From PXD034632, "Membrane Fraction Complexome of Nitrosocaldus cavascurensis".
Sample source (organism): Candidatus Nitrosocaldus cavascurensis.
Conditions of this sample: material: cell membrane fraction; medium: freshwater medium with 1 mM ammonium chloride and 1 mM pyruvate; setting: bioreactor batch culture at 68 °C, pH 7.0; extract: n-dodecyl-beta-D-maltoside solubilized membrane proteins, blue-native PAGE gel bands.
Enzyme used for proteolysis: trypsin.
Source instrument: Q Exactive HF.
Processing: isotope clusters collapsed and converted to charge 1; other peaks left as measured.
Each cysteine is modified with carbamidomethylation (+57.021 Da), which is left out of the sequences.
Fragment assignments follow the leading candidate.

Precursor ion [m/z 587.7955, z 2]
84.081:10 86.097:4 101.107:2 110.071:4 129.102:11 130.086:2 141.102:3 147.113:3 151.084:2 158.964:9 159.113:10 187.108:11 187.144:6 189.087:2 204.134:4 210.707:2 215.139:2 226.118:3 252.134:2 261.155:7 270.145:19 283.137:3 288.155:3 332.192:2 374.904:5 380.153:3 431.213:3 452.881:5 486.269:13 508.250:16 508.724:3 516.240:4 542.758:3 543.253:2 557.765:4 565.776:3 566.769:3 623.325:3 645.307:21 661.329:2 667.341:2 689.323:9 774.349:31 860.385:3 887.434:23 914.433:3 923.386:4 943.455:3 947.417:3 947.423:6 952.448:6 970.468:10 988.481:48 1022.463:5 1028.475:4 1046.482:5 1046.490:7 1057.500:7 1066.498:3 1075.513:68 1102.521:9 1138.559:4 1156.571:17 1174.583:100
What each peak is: 1174.583 = precursor+, 1075.513 = y10+, 988.481 = y9+, 774.349 = y7+, 887.434 = y8+, 270.145 = b3-H2O+, 486.269 = y5+, 187.108 = b2+, 129.102 = y1-H2O+, 84.081 = Imm-K-NH3, 970.468 = y9-H2O+, 159.113 = a2+, 689.323 = b6+, 1057.500 = y10-H2O+, 261.155 = y3+, 187.144 = internal TI-CO, 86.097 = Imm-L/I, 110.071 = Imm-H, 204.134 = y2+, 1028.475 = b10+, 283.137 = internal PQG, 147.113 = y1+, 288.155 = b3+, 623.325 = y6+, 914.433 = b8+, 226.118 = internal PQ, 101.107 = Imm-K, 661.329 = a6+, 215.139 = internal TI, 130.086 = y1-NH3+, 189.087 = internal ST
Call: VSTIEHPQGGK with a sodium ion in place of a proton (+21.982 Da) (unlocalised) (prob. 0.90)
Source protein: Uncharacterized protein (NCAV_1162, A0A2K5ARU7)
Protein positions: 49-59
Neutral mass: 1173.576 Da